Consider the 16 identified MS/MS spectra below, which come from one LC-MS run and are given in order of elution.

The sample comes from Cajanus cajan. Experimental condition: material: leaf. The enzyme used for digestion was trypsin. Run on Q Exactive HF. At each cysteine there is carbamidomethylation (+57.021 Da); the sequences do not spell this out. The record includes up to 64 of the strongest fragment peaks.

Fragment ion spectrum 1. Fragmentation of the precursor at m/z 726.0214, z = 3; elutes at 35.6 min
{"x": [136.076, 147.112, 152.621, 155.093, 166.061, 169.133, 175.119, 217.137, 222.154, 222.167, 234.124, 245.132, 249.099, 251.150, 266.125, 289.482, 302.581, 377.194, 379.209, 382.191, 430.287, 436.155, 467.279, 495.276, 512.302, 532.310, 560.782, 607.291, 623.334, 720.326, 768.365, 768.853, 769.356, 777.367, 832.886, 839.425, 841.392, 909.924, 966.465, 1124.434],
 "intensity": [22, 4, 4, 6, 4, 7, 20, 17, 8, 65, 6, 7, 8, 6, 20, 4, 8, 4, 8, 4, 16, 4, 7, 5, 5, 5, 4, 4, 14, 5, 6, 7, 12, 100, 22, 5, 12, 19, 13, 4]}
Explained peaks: y1 +R 175.119, y3 +VR 430.287, y14 2+ 777.367, y15 2+ +Q 841.392, y16 2+ +H 909.924, y17 2+ +I 966.465, b2 +IM 245.132, b4 +IH 495.276, b5 +Q 623.334, y13-NH3 2+ 720.326, y14-H2O 2+ 768.365, y14-NH3 2+ 768.853, y15-NH3 2+ 832.886, a2 217.137, a4 467.279, IH internal 251.150, HQ internal 266.125, IHQ internal 379.209, MIH internal 382.191, y14-NH3 2+ iso1 769.356
Peptide call: IMIHQPQSGCGGHVEDVRR
Confidence: fairly high
Modified residues: only the fixed ones
Formula: C89H146N32O28S2
Organism: Cajanus cajan
Precursor neutral mass: 2175.042 Da

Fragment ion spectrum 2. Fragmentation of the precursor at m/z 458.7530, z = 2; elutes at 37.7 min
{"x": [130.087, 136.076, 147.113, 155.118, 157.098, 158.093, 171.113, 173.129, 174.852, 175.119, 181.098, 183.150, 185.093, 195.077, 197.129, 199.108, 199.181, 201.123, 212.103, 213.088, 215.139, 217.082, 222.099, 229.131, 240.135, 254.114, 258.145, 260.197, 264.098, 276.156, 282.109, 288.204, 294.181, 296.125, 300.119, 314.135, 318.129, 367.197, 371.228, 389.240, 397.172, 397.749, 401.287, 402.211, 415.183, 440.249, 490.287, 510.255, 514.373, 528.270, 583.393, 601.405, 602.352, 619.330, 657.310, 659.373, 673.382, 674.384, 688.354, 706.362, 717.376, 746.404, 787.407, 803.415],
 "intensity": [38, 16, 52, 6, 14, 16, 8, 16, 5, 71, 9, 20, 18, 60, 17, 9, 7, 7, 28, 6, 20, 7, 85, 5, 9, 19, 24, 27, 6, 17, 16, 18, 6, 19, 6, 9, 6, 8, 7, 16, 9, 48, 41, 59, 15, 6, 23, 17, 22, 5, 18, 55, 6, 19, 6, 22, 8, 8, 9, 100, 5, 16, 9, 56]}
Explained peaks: y1 +K 147.113, y2 +E 276.156, y3 +L 389.240, y4 +T 490.287, y5 +E 619.330, y6 +S 706.362, y7 +P 803.415, y7 2+ 402.211, b5 528.270, y1-NH3 130.087, y2-H2O 258.145, y3-H2O 371.228, y6-H2O 688.354, b5-H2O 510.255, a2 183.150, PSE-H2O internal 296.125, SET-H2O internal 300.119, PSE internal 314.135, SET internal 318.129, PSET internal 415.183, PSETLE internal 657.310
Peptide call: LPSETLEK
Confidence: high
Modified residues: none
Formula: C40H69N9O15
Organism: Cajanus cajan
Precursor neutral mass: 915.491 Da

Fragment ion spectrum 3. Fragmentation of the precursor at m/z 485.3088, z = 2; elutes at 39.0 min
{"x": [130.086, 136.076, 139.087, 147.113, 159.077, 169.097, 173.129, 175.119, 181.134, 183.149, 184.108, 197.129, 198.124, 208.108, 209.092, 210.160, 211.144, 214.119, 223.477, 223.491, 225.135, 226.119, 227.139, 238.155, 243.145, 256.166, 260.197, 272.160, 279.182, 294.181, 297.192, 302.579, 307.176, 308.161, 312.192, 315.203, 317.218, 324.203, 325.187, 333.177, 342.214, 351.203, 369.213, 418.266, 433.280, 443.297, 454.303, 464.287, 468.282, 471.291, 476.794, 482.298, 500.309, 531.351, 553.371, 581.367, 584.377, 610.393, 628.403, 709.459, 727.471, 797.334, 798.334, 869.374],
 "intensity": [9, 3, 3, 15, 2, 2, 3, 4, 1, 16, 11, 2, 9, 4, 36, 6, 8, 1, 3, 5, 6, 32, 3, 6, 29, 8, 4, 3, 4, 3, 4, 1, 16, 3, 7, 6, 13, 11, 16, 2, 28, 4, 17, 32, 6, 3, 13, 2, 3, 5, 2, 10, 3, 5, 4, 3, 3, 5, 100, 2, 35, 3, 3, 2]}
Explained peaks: y1 +K 147.113, y2 +L 260.197, y3 +G 317.218, y4 +T 418.266, y5 +I 531.351, y6 +P 628.403, y7 +V 727.471, b2 +NK 243.145, b3 +V 342.214, y1-NH3 130.086, y6-H2O 610.393, y7-H2O 709.459, b2-H2O 225.135, b2-NH3 226.119, b3-H2O 324.203, b3-NH3 325.187, parent-NH3 2+ 476.794, TG internal 159.077, PI-CO internal 183.149, VP internal 197.129, PI internal 211.144, ITG internal 272.160, PIT-H2O internal 294.181, PIT internal 312.192, PITG internal 369.213, PITGL internal 482.298
Peptide call: NKVPITGLK
Confidence: high
Modified residues: none
Formula: C44H80N12O12
Organism: Cajanus cajan
Precursor neutral mass: 968.603 Da

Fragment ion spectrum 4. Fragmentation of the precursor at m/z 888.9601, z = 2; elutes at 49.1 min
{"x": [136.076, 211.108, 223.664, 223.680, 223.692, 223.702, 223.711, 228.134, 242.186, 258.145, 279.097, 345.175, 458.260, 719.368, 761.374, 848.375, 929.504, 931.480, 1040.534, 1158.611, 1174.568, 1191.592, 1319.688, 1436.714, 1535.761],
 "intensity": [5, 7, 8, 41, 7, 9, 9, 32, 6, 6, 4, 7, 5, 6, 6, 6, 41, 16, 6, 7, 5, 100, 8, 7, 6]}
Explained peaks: y6 719.368, y8 +PI 929.504, y10 +TQ 1158.611, b2 +VQ 228.134, b2-NH3 211.108, b9-H2O 1040.534, Imm-Y 136.076
Peptide call: VQIDYTQPIQNDSKK
Confidence: fairly high
Modified residues: none
Formula: C77H125N21O27
Organism: Cajanus cajan
Precursor neutral mass: 1775.906 Da
Further peaks fit a co-eluting peptide: IKTDKPYGINGGMNLR/2 at m/z 888.98, with b2 242.186, b4 458.260, y7 761.374, y9 931.480, y11 1191.592, y12 1319.688, y14 1535.761

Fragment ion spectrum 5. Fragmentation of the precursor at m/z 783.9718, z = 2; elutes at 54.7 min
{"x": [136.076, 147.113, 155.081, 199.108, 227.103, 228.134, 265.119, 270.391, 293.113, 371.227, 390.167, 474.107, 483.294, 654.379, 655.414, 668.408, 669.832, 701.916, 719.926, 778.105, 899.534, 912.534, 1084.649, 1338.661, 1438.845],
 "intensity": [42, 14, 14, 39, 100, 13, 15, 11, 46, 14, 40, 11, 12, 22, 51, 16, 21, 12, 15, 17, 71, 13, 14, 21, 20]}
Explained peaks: y1 +K 147.113, y6 655.414, y8 +PF 899.534, y10 +GK 1084.649, y14 1438.845, y14 2+ 719.926, b5 483.294, b7 +GK 668.408, b9 +PF 912.534, b13 2+ 654.379, y3-NH3 371.227, b14-H2O 2+ 701.916, PG internal 155.081
Peptide call: KPGTVGKPFPGIQIK
Confidence: fairly high
Modified residues: none
Formula: C74H123N19O18
Organism: Cajanus cajan
Precursor neutral mass: 1565.929 Da

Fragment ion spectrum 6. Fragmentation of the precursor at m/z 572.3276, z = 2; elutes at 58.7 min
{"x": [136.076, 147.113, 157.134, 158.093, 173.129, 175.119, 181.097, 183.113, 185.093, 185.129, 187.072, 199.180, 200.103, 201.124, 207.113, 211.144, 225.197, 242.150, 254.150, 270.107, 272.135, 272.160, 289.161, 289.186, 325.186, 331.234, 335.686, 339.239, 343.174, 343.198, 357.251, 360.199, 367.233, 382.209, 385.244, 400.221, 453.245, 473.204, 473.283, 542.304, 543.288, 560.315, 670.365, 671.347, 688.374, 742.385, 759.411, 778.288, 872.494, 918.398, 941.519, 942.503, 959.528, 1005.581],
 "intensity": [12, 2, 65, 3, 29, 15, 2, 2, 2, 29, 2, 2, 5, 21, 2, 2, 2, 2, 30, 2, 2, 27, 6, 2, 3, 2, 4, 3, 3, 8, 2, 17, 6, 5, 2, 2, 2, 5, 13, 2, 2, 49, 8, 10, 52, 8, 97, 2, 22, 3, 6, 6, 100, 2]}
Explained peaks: y1 +R 175.119, y2 +N 289.161, y3 +A 360.199, y4 +L 473.283, y5 +S 560.315, y6 +Q 688.374, y7 +A 759.411, y8 +L 872.494, y9 +S 959.528, b2 +AI 185.129, b3 +S 272.160, b4 +L 385.244, y1-NH3 158.093, y2-NH3 272.135, y3-NH3 343.174, y5-H2O 542.304, y5-NH3 543.288, y6-H2O 670.365, y6-NH3 671.347, y6-H2O 2+ 335.686, y7-NH3 742.385, y9-H2O 941.519, y9-NH3 942.503, b3-H2O 254.150, b4-H2O 367.233, a2 157.134, a4 357.251, IS-CO internal 173.129, IS-H2O internal 183.113, AQ internal 200.103, IS internal 201.124, SLAQ internal 400.221
Peptide call: AISLAQSLANR
Confidence: high
Modified residues: none
Formula: C48H86N16O16
Organism: Cajanus cajan
Precursor neutral mass: 1142.641 Da

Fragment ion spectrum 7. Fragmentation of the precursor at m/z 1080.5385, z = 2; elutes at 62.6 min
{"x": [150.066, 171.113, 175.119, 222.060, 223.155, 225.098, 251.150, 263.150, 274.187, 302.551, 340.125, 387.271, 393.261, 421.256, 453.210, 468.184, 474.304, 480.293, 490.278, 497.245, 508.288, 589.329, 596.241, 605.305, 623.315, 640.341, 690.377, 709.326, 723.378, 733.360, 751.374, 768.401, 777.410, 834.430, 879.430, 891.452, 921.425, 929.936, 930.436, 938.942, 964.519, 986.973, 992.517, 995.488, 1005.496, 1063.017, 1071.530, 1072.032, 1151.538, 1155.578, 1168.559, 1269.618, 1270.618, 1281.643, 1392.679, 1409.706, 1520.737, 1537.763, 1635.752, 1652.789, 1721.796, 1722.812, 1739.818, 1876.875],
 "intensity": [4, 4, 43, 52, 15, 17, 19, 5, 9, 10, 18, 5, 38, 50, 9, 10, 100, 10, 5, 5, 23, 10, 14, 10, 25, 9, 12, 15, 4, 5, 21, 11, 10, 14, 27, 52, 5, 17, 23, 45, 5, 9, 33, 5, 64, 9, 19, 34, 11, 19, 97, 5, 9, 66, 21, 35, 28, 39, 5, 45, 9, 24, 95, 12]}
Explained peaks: y1 +R 175.119, y2 +V 274.187, y3 +I 387.271, y4 +S 474.304, y5 +D 589.329, y6 +T 690.377, y7 +S 777.410, y8 +G 834.430, y9 +G 891.452, y10 +N 1005.496, y11 +Y 1168.559, y12 +L 1281.643, y13 +Q 1409.706, y14 +Q 1537.763, y15 +D 1652.789, y16 +S 1739.818, y17 +H 1876.875, y17 2+ 938.942, y18 2+ +L 995.488, b2 +GL 171.113, b4 +LH 421.256, b5 +S 508.288, b6 +D 623.315, b7 +Q 751.374, b8 +Q 879.430, b9 +L 992.517, b10 +Y 1155.578, b11 +N 1269.618, y11-NH3 1151.538, y13-NH3 1392.679, y14-NH3 1520.737, y15-NH3 1635.752, y16-H2O 1721.796, y17-H2O 2+ 929.936, y17-NH3 2+ 930.436, y18-NH3 2+ 986.973, b5-H2O 490.278, b6-H2O 605.305, b7-H2O 733.360, a4 393.261, a5 480.293, a7 723.378, a9 964.519, parent-H2O 2+ 1071.530, parent-NH3 2+ 1072.032, LH-CO internal 223.155, HS internal 225.098, LH internal 251.150, HSD internal 340.125, LHSD internal 453.210, HSDQ internal 468.184, b11 iso1 1270.618
Peptide call: GLLHSDQQLYNGGSTDSIVR
Confidence: high
Modified residues: none
Formula: C91H146N28O33
Organism: Cajanus cajan
Precursor neutral mass: 2159.062 Da

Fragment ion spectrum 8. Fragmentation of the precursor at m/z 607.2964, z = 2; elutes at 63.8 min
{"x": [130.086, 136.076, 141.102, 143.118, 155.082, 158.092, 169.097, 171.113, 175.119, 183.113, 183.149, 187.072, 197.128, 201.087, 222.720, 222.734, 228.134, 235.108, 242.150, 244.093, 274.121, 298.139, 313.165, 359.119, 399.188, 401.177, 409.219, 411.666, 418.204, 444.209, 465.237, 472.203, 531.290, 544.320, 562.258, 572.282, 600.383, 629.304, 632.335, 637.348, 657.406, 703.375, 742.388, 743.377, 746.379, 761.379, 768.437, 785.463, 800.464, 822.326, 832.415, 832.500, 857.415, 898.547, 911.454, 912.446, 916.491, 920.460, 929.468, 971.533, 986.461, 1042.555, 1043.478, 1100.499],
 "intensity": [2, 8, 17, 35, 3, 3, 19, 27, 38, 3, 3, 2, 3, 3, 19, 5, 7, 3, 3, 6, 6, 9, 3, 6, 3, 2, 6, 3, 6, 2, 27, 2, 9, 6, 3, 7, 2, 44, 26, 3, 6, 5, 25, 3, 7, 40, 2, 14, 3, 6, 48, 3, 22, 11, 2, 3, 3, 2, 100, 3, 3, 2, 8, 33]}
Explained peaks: y1 +R 175.119, y3 +SF 409.219, y4 +Y 572.282, y5 +G 629.304, y6 +I 742.388, y7 +D 857.415, y8 +E 986.461, y9 +G 1043.478, y10 +G 1100.499, b2 +LG 171.113, b3 +G 228.134, b5 +ED 472.203, y1-NH3 158.092, a2 143.118, a5 444.209, GGE internal 244.093, GGED internal 359.119, Imm-Y 136.076
Peptide call: LGGEDIGYSFR
Confidence: high
Modified residues: none
Formula: C54H80N14O18
Organism: Cajanus cajan
Precursor neutral mass: 1212.578 Da
Further peaks fit a co-eluting peptide: GILPAETLQDR/2 at m/z 606.83, with y3 418.204, y4 531.290, y5 632.335, y6 761.379, y7 832.415, y8 929.468, y9 1042.555

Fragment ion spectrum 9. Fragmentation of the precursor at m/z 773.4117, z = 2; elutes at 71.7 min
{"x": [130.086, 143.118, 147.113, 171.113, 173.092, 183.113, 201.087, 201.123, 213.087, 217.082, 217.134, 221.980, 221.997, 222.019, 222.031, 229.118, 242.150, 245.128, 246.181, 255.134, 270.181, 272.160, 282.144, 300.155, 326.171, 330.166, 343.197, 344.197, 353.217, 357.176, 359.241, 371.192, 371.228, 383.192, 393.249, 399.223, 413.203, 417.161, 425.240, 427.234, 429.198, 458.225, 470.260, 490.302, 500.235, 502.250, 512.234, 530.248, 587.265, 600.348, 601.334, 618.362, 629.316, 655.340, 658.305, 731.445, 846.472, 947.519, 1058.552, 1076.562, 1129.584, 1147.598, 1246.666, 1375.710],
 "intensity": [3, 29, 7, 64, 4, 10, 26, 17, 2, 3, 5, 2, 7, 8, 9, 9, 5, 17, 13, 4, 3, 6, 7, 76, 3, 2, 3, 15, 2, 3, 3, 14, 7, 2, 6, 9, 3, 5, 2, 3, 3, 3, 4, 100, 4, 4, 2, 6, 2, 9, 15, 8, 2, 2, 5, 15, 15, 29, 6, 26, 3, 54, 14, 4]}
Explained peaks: y1 +K 147.113, y2 +V 246.181, y3 +F 393.249, y4 +P 490.302, y5 +Q 618.362, y6 +I 731.445, y7 +D 846.472, y8 +T 947.519, y9 +E 1076.562, y10 +A 1147.598, y11 +V 1246.666, y12 +E 1375.710, b2 +VA 171.113, b3 +E 300.155, b4 +V 399.223, b5 +A 470.260, y1-NH3 130.086, y5-NH3 601.334, y9-H2O 1058.552, y10-H2O 1129.584, b3-H2O 282.144, a2 143.118, a3 272.160, a4 371.228, AE-CO internal 173.092, AE internal 201.087, EV-CO internal 201.123, TD internal 217.082, PF-CO internal 217.134, EV internal 229.118, IQ internal 242.150, PF internal 245.128, TDI internal 330.166, PFV internal 344.197, DIQ internal 357.176, AEVA internal 371.192, AETD internal 417.161, EVAE internal 429.198, TDIQ internal 458.225
Peptide call: VAEVAETDIQPFVK
Confidence: high
Modified residues: none
Formula: C70H112N16O23
Organism: Cajanus cajan
Precursor neutral mass: 1544.809 Da

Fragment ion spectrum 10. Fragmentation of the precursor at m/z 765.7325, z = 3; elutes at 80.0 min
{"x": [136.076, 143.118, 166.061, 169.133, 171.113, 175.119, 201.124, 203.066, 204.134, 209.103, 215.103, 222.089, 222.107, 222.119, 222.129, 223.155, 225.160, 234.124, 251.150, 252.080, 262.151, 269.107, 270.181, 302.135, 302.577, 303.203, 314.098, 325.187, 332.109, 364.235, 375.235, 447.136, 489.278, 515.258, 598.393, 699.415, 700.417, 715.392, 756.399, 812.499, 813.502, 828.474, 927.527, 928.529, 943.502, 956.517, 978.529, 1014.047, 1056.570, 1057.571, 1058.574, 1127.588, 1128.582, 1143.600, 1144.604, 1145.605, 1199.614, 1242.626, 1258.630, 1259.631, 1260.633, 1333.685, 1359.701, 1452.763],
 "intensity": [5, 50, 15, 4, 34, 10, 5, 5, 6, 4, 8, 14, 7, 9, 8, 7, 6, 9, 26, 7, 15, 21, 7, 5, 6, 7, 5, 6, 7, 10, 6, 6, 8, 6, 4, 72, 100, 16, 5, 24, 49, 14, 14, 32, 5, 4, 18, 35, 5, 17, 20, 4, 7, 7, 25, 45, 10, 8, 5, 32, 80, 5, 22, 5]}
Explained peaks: y1 +R 175.119, y6 715.392, y7 +L 828.474, y8 +D 943.502, y14 1452.763, y18 2+ 978.529, y19 2+ +A 1014.047, b2 +MH 269.107
Peptide call: MHASFIRPGGVAQDLPLGLCR
Confidence: fairly high
Modified residues: only the fixed ones
Formula: C100H163N31O27S2
Organism: Cajanus cajan
Precursor neutral mass: 2294.176 Da

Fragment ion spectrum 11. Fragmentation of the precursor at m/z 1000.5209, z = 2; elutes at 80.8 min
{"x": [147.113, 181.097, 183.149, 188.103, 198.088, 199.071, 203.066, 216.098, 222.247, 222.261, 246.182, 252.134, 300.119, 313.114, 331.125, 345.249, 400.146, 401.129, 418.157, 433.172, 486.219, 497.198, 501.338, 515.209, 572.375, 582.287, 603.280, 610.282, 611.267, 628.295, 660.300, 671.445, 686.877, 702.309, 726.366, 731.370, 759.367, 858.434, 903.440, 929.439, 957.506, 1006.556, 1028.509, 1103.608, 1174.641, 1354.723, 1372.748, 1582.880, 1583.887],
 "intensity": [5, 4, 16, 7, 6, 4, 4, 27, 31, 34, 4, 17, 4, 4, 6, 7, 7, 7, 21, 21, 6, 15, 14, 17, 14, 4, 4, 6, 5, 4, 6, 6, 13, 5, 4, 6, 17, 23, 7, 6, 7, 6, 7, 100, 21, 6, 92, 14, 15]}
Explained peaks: y1 +K 147.113, y2 +V 246.182, y3 +V 345.249, y5 +GV 501.338, y6 +A 572.375, y7 +V 671.445, y10 +GYD 1006.556, y11 +P 1103.608, y12 +A 1174.641, y14 +PT 1372.748, y14 2+ 686.877, y16 +PL 1582.880, b2 +NT 216.098, b3 +D 331.125, b4 +S 418.157, b5 +P 515.209, b6 +L 628.295, b2-H2O 198.088, b2-NH3 199.071, b3-H2O 313.114, b4-H2O 400.146, b4-NH3 401.129, b5-H2O 497.198, b6-H2O 610.282, b6-NH3 611.267, a2 188.103, DS internal 203.066, DSP internal 300.119, PGYD internal 433.172, PGYDVA internal 603.280, y16 iso1 1583.887
Peptide call: NTDSPLPTAPGYDVAGVVVK
Confidence: high
Modified residues: none
Formula: C89H142N22O30
Organism: Cajanus cajan
Precursor neutral mass: 1999.027 Da

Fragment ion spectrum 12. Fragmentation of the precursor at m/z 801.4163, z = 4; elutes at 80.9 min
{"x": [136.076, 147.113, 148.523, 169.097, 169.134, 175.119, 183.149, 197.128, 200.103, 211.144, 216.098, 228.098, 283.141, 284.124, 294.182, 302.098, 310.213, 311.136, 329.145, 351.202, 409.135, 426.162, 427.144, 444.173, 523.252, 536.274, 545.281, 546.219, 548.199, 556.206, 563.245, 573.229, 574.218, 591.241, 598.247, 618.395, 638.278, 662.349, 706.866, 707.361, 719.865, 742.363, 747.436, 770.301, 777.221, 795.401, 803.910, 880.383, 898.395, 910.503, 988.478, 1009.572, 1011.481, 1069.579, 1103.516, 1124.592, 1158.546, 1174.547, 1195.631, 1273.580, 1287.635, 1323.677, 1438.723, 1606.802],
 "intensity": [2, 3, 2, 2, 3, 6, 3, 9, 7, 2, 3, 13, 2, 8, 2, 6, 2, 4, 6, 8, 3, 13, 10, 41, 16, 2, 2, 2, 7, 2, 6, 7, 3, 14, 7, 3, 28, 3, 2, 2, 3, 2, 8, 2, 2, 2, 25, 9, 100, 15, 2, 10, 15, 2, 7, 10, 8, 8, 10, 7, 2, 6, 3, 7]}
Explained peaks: y1 +R 175.119, y5 618.395, y6 +E 747.436, y7 +Y 910.503, y8 +V 1009.572, y9 +D 1124.592, y10 +A 1195.631, y12 +GA 1323.677, y12 2+ 662.349, y13 +D 1438.723, y13 2+ 719.865, y15 +PA 1606.802, y15 2+ 803.910, y15 3+ 536.274, b2 +VP 197.128, b3 +I 310.213, b10 1069.579, b13 2+ +IDD 706.866, y15-NH3 2+ 795.401, a2 169.134, GAA internal 200.103, PAD internal 284.124, DDA internal 302.098, PPHNV internal 545.281, Imm-Y 136.076
Peptide call: VPIPPHNVNTIDDALPADGAADVYETTLKR
Confidence: fairly high
Modified residues: none
Formula: C141H224N38O47
Organism: Cajanus cajan
Precursor neutral mass: 3201.636 Da

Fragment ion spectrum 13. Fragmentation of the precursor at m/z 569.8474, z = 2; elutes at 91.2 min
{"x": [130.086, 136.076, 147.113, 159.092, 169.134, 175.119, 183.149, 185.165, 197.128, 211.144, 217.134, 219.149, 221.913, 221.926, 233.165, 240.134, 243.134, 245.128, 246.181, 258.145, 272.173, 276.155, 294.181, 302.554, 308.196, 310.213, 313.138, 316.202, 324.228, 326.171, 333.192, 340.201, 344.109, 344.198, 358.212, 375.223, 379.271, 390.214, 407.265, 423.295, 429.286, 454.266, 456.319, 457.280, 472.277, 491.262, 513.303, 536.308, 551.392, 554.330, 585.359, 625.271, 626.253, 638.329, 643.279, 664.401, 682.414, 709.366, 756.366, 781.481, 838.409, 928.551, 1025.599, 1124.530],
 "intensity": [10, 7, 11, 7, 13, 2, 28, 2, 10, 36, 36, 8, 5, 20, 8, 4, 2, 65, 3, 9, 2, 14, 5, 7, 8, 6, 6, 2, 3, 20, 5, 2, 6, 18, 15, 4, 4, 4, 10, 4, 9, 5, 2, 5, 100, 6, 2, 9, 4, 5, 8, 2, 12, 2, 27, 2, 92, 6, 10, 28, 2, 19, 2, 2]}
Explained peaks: y1 +K 147.113, y2 +E 276.155, y3 +V 375.223, y4 +P 472.277, y5 +L 585.359, y6 +P 682.414, y7 +V 781.481, y8 +F 928.551, y9 +P 1025.599, y9 2+ 513.303, b2 +LP 211.144, b3 +F 358.212, b4 +V 457.280, b5 +P 554.330, y1-NH3 130.086, y2-H2O 258.145, y4-H2O 454.266, y6-H2O 664.401, y6-NH3 2+ 333.192, b3-H2O 340.201, a2 183.149, a4 429.286, VP-CO internal 169.134, VP internal 197.128, PF-CO internal 217.134, PF internal 245.128, PLP internal 308.196, VPL internal 310.213, PVE internal 326.171, PFV internal 344.198, VPLP internal 407.265, PLPVE internal 536.308
Peptide call: LPFVPLPVEK
Confidence: high
Modified residues: none
Formula: C57H91N11O13
Organism: Cajanus cajan
Precursor neutral mass: 1137.680 Da

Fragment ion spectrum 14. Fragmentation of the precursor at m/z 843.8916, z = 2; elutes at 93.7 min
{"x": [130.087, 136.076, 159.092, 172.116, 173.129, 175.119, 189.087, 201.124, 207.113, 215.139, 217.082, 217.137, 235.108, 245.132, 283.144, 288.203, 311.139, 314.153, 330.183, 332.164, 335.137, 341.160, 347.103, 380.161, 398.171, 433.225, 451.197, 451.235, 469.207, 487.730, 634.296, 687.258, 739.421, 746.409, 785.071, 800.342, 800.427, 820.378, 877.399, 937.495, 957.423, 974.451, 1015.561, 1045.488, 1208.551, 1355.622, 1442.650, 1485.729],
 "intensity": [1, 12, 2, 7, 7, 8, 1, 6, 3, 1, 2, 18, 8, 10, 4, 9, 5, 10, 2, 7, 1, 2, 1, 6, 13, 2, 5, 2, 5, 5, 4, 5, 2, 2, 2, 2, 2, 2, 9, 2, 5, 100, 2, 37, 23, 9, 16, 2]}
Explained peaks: y1 +R 175.119, y2 +I 288.203, y5 +CGE 634.296, y6 +W 820.378, y7 +G 877.399, y8 +P 974.451, y8 2+ 487.730, y9 +A 1045.488, y10 +Y 1208.551, y11 +F 1355.622, y12 +S 1442.650, b2 +ML 245.132, b3 +S 332.164, y8-NH3 957.423, b3-H2O 314.153, a2 217.137, LS-CO internal 173.129, LS internal 201.124, SF-CO internal 207.113, SF internal 235.108, FY-CO internal 283.144, FY internal 311.139, PGW internal 341.160, CGE internal 347.103, SFY-H2O internal 380.161, SFY internal 398.171, SFYA internal 469.207, PGWCGE internal 687.258, Imm-Y 136.076, Imm-W 159.092
Peptide call: MLSFYAPGWCGEIR
Confidence: high
Modified residues: only the fixed ones
Formula: C77H111N19O20S2
Organism: Cajanus cajan
Precursor neutral mass: 1685.769 Da

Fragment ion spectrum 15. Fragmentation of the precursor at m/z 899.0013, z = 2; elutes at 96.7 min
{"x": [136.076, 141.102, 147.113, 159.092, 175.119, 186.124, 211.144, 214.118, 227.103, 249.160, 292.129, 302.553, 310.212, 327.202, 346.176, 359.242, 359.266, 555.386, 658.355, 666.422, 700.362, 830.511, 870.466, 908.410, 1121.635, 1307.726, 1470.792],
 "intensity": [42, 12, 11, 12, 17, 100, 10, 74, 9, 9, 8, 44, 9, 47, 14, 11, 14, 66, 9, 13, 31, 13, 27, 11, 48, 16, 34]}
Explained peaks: y1 +K 147.113, y3 +LV 359.266, y5 +PV 555.386, y7 +FQ 830.511, y9 +YQ 1121.635, y11 +SV 1307.726, y12 +Y 1470.792, b2 +NV 214.118, b3 +I 327.202, y6-NH3 666.422, b6-H2O 658.355, a2 186.124, YQ internal 292.129, PVL internal 310.212, Imm-Y 136.076
Peptide call: NVIYSVYQFQPVLVK
Confidence: high
Modified residues: none
Formula: C87H133N19O22
Organism: Cajanus cajan
Precursor neutral mass: 1795.988 Da

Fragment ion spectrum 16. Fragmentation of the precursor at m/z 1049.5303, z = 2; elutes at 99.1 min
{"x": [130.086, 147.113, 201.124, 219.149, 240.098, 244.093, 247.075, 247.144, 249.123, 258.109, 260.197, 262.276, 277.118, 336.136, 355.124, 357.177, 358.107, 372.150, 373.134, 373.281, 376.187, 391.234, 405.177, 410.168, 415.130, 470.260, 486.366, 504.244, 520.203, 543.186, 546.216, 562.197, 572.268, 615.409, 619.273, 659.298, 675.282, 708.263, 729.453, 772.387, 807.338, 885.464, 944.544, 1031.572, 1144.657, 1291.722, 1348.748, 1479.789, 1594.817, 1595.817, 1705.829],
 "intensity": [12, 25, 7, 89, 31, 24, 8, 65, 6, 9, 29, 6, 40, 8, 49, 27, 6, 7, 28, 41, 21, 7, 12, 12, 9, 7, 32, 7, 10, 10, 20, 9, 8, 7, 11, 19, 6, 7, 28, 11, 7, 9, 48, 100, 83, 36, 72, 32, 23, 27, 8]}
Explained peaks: y1 +K 147.113, y2 +L 260.197, y3 +L 373.281, y4 +I 486.366, y5 +E 615.409, y6 +N 729.453, y8 +SQ 944.544, y9 +S 1031.572, y10 +L 1144.657, y11 +F 1291.722, y12 +G 1348.748, y13 +M 1479.789, y14 +D 1594.817, b2 +VF 247.144, b3 +E 376.187, b4 +Q 504.244, b5 +D 619.273, b7 +MG 807.338, y1-NH3 130.086, a2 219.149, LS internal 201.124, EQ-H2O internal 240.098, QD internal 244.093, DM internal 247.075, FE-CO internal 249.123, EQ internal 258.109, FE internal 277.118, MGF internal 336.136, EQD-H2O internal 355.124, NEI internal 357.177, QNE internal 372.150, EQD internal 373.134, FEQ internal 405.177, NEIL internal 470.260, FEQD internal 520.203, y14 iso1 1595.817
Peptide call: VFEQDMGFLSSQNEILLK
Confidence: high
Modified residues: none
Formula: C94H148N22O30S
Organism: Cajanus cajan
Precursor neutral mass: 2097.046 Da